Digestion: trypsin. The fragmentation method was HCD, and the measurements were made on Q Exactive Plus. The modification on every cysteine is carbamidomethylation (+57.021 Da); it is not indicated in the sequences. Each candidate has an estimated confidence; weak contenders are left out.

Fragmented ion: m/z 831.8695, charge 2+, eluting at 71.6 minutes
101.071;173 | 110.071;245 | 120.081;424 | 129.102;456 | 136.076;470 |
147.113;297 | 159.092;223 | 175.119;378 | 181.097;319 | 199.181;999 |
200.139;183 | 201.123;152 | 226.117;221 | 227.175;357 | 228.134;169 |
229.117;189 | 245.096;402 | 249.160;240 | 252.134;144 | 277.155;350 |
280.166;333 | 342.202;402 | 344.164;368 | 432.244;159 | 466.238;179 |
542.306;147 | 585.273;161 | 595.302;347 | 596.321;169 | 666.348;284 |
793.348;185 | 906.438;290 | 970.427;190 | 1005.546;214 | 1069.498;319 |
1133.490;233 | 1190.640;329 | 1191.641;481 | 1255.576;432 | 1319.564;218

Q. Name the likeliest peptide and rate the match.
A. M[Oxidation]PVWYIM[Oxidation]DEFGSR (confident)

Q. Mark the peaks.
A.
120.081	imm. F
136.076	imm. Y
159.092	imm. W
175.119	y1
181.097	b2-CH4SO
245.096	b2
280.166	b3-CH4SO
344.164	b3
466.238	y4
793.348	y7-CH4SO
970.427	y8
1069.498	y9-CH4SO
1133.490	y9
1255.576	y10-CH4SO
1319.564	y10

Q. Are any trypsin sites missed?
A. Count: 0.

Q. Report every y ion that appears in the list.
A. y1, y4, y8, y9 and y10.